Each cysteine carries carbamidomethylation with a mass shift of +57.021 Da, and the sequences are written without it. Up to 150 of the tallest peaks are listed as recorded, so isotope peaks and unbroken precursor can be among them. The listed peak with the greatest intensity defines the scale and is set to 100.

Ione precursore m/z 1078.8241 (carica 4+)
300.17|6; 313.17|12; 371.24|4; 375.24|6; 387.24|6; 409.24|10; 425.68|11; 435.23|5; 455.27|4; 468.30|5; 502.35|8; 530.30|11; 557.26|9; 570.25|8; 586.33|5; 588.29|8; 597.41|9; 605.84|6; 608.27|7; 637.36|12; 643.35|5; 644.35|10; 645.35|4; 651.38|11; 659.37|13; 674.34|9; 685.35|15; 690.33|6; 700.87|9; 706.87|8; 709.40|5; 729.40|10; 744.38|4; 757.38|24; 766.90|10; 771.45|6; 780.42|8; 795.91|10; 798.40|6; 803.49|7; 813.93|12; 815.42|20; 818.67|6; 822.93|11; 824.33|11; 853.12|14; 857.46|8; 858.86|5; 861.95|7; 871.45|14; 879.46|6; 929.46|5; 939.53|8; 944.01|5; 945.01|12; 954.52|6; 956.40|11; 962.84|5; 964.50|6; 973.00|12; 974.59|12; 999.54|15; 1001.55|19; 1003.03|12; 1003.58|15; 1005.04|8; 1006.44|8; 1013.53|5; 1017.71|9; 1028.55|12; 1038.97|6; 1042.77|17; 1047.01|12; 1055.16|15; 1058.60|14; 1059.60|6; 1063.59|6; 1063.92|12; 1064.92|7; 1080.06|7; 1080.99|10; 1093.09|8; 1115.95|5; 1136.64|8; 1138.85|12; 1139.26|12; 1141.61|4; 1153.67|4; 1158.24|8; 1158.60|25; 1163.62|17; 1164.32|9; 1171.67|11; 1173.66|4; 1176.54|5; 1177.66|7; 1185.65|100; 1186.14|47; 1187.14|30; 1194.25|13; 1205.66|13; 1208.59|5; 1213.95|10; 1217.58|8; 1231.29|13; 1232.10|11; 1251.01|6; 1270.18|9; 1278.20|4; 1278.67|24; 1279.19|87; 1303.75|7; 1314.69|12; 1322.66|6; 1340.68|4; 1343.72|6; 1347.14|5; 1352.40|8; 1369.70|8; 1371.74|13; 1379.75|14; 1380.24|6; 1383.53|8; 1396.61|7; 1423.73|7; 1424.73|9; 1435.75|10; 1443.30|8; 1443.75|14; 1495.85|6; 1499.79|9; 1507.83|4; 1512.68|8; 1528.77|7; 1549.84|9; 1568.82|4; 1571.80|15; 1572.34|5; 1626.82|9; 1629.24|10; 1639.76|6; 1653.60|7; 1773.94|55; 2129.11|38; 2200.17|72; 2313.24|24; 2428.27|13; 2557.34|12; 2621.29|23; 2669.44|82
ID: LFLKDNGLVGIEEQSLWGLAELLELDLTSNQLTHLPHR
Estimated confidence: strong, 90%
PTMs: none | Calculated monoisotopic mass: 4311.2903 Da | Precursor mass error: -5.3 ppm | From protein: Insulin-like growth factor-binding protein complex acid labile subunit (IGFALS, P35858) | Location: 415-452 | Organism: Homo sapiens | Precursor neutral mass: 4311.267 Da | Residues the ladder does not order: L1-I11, E12-S15, G18-L19, L25-L27, T28-N30, Q31-T33, H34-R38
Annotated peaks: b5-H2O++ 300.17 | y11+++ 435.23 | y5+ 659.37 | b15-NH3++ 813.93 | y14++ 822.93 | y16++ 944.01 | y8+ 1001.55 | b11-NH3+ 1153.67 | y21++ 1185.65 | b23++ 1270.18 | y22++ 1278.67 | y24-H2O++ 1369.70 | y27++ 1571.80 | b15-NH3+ 1626.82 | y15+ 1773.94 | y18+ 2129.11 | y19+ 2200.17 | b21+ 2313.24 | y23+ 2669.44

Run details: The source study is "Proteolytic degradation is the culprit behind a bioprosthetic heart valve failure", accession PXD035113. Material from Homo sapiens was analysed. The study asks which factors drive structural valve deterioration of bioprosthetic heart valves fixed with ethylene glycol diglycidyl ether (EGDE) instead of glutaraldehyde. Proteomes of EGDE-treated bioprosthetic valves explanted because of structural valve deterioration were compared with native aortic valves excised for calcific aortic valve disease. enzyme=trypsin. What were the spectra measured on? maXis.